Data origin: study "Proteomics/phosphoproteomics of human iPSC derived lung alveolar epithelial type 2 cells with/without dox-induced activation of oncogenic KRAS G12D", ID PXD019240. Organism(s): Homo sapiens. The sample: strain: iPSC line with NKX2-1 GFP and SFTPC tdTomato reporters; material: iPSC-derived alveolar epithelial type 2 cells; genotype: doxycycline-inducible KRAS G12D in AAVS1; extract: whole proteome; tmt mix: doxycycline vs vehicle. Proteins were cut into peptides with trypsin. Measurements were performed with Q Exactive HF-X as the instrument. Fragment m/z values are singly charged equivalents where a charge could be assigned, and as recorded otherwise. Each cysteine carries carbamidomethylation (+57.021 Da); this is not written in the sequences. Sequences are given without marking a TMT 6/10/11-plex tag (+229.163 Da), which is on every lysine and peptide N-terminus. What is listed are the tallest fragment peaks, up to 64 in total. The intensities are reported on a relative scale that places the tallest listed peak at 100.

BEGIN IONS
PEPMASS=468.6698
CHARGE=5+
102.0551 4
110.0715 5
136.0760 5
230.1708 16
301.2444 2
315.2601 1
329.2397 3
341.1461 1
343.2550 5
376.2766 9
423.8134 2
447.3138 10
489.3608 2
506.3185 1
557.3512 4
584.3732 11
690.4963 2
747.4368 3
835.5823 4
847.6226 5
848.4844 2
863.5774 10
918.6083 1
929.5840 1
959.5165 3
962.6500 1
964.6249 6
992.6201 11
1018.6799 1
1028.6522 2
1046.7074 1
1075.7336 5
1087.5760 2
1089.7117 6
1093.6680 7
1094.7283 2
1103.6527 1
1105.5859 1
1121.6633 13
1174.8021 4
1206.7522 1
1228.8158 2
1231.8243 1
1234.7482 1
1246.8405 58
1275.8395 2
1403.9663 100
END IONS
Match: LYKEELEQTYHAK (99%)
Formula: C99[13C]12H174N21[15N]3O30 | Precursor error: -0.6 ppm | Bonds covered: 11 of 12 | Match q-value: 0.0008 | From protein: Lamin-B1 (LMNB1, P20700) | Location: 259-271 | Taxon: Homo sapiens | Observed mass: 2338.313 Da
Annotation: 102.06 E immonium, 110.07 H immonium, 136.08 Y immonium, 230.17 whole tag, 315.26 a1, 343.26 b1, 376.28 y1, 447.31 y2, 506.32 b2, 584.37 y3, 747.44 y4, 835.58 a3, 848.48 y5, 863.58 b3, 959.52 y6-NH3, 964.62 a4, 992.62 b4, 1087.58 y7-H2O, 1093.67 a5, 1103.65 b5-H2O, 1105.59 y7, 1121.66 b5, 1206.75 a6, 1234.75 b6